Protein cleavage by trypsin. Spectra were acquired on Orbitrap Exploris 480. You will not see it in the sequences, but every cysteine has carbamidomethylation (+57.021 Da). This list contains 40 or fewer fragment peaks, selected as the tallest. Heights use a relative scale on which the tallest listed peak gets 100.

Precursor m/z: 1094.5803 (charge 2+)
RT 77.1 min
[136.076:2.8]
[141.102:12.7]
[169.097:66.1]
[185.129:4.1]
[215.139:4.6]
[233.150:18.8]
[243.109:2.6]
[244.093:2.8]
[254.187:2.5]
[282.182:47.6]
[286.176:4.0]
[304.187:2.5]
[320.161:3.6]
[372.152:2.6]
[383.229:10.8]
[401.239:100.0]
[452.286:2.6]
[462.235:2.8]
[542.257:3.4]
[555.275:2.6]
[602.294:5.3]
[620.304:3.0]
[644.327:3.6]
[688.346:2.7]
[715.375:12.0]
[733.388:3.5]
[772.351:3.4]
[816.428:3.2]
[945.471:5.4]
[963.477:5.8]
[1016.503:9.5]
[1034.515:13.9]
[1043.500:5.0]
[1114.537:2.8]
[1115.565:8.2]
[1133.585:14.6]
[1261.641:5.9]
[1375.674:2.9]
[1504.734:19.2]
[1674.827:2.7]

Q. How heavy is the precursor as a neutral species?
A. 2187.146 Da, from (m/z − 1.00728) × 2.

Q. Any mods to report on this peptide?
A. No, nothing to report.

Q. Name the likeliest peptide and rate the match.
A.
  YGVAAGTITEAVQNELGIPALT (0.99)

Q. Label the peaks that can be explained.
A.
m/z 136.076: imm Y
m/z 141.102: internal-PA-28
m/z 169.097: internal-PA
m/z 185.129: internal-AL
m/z 215.139: y2-18
m/z 233.150: y2
m/z 243.109: internal-QN
m/z 244.093: internal-NE
m/z 282.182: internal-IPA
m/z 286.176: y3-18
m/z 304.187: y3
m/z 320.161: b3
m/z 372.152: internal-QNE
m/z 383.229: y4-18
m/z 401.239: y4
m/z 462.235: b5
m/z 602.294: b7-18
m/z 620.304: b7
m/z 715.375: b8-18
m/z 733.388: b8
m/z 816.428: b9-18
m/z 945.471: b10-18
m/z 963.477: b10
m/z 1016.503: b11-18
m/z 1034.515: b11
m/z 1115.565: b12-18
m/z 1133.585: b12
m/z 1261.641: b13
m/z 1375.674: b14
m/z 1504.734: b15
m/z 1674.827: b17

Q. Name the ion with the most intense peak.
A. mz=401.239; ion=y4; description=the last 4 residues (PALT), charge 1+

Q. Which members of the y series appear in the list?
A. y2, y3 and y4.

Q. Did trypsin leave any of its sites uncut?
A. None present.